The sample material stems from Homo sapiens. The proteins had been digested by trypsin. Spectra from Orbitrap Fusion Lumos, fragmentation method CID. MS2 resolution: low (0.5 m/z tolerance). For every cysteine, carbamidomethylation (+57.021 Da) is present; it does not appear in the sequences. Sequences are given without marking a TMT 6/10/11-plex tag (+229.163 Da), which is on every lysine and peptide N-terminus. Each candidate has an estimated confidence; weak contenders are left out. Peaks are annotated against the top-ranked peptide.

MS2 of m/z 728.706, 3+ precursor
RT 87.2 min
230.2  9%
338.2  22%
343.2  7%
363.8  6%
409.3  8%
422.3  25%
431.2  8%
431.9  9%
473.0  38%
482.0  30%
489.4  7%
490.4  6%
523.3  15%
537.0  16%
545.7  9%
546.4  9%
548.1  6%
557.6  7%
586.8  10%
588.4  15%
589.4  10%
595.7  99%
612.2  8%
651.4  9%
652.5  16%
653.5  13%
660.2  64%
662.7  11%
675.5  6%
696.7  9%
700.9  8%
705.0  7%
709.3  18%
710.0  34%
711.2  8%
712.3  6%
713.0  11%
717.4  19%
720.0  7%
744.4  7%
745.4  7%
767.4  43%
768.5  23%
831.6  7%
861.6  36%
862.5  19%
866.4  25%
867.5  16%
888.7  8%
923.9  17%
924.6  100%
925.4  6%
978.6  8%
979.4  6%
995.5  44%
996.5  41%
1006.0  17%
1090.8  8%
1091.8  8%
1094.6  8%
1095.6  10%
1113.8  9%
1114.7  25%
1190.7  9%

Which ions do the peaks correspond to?
338.2 y2
409.3 y3
523.3 y4
652.5 y5
767.4 y6
866.4 y7
995.5 y8
1094.6 y9
548.1 y9²⁺
612.2 y10²⁺
662.7 y11²⁺
489.4 b3
588.4 b4
675.5 b5
861.6 b7
482.0 b8²⁺
1090.8 b9
595.7 b10²⁺
660.2 b11²⁺
709.3 b12²⁺
831.6 b14²⁺
888.7 b15²⁺
923.9 b16²⁺
1006.0 b17²⁺
744.4 b6-H2O
537.0 b9-H2O²⁺
768.5 y6 isotope
862.5 b7 isotope
867.5 y7 isotope

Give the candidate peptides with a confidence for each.
ASTVSSVTQVEVDENAYR (secure)

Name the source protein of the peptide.
Neuroepithelial cell-transforming gene 1 protein (NET1, Q7Z628), residues 538 to 555.